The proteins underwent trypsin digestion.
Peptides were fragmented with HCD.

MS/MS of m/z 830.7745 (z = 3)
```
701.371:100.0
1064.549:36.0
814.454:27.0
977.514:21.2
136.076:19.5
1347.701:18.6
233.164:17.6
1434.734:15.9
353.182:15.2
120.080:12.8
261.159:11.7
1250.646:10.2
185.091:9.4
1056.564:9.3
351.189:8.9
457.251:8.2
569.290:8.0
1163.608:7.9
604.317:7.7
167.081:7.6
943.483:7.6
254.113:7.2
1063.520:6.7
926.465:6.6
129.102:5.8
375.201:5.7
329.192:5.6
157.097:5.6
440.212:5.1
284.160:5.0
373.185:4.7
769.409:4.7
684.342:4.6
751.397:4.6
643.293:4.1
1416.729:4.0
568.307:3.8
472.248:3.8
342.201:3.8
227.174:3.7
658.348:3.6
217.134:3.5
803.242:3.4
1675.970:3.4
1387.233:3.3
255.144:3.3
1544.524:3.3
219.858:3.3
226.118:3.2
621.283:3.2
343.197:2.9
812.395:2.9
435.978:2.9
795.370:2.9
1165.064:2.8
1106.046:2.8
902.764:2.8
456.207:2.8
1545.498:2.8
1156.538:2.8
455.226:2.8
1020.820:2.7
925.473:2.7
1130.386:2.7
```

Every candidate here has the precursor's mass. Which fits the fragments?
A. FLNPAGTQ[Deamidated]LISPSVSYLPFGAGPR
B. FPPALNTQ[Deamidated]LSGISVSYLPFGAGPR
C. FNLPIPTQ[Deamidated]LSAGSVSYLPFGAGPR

A - FLNPAGTQ[Deamidated]LISPSVSYLPFGAGPR.

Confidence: 95%
Labelled peaks: y3 +GPR at 329.192 | y5 +GA at 457.251 | y6 +F at 604.317 | y7^2 +P at 351.189 | y8 +L at 814.454 | y9 +Y at 977.514 | y10 +S at 1064.549 | y11 +V at 1163.608 | y12 +S at 1250.646 | y13 +P at 1347.701 | y14 +S at 1434.734 | b2 +FL at 261.159 | b3 +N at 375.201 | b4 +P at 472.248 | b9 at 943.483 | b10 +I at 1056.564 | y2-17 at 255.144 | y14-18 at 1416.729 | b4-17 at 455.226 | b8-18 at 812.395 | b9-18 at 925.473 | b9-17 at 926.465 | a2 at 233.164 | SP-28 internal at 157.097 | SP-18 internal at 167.081 | SP internal at 185.091 | PAG internal at 226.118 | LI internal at 227.174 | PSV internal at 284.160 | PFGA internal at 373.185 | PAGTQ[Deamidated] internal at 456.207 | PAGTQ[Deamidated]L internal at 569.290 | F immonium at 120.080 | Y immonium at 136.076